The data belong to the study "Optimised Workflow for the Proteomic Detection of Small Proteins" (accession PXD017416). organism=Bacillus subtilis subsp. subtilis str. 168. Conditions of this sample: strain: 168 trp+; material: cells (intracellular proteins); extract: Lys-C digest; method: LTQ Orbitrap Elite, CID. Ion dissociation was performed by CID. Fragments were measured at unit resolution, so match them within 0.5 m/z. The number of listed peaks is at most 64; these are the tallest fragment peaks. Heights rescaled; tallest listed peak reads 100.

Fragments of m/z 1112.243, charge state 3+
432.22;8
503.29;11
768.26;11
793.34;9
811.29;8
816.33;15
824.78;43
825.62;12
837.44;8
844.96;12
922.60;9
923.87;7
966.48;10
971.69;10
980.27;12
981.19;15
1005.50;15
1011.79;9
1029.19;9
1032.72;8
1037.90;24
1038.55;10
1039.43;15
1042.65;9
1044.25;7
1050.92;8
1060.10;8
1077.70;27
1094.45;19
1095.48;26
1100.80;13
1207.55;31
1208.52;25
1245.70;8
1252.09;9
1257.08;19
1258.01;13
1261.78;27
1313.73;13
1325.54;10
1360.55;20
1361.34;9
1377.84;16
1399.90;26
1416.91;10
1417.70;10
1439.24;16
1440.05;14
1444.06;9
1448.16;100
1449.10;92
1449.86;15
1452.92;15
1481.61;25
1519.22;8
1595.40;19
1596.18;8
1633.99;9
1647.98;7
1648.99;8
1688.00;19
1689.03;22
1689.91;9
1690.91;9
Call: STDHPTALVLTRQNLPTIDQTSEEALAGVEK (0.90)
Calculated mass: 3333.7052 Da | Intensity explained: 38% | Cleavages seen: 12 of 30 | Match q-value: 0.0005 | Protein's organism: Bacillus subtilis | Observed mass: 3333.707 Da | Specificity: one end was not made by the enzyme | Residues the ladder does not order: S1-H4, P5-L8, L10-N14, P16-T17, Q20-T21, S22-A25, G28-K31
Fragment assignments: {"432.22": "y4", "503.29": "y5", "768.26": "b14²⁺", "824.78": "b15²⁺", "922.60": "b9", "923.87": "b17²⁺", "980.27": "b18²⁺", "1032.72": "y10", "1037.90": "b19²⁺", "1044.25": "y29-NH3³⁺", "1207.55": "y22²⁺", "1257.08": "y23²⁺", "1261.78": "y12", "1360.55": "b25²⁺", "1416.91": "b26²⁺", "1448.16": "y27²⁺", "1647.98": "b15", "1648.99": "b15 13C", "1688.00": "y16", "1689.03": "y16 13C"}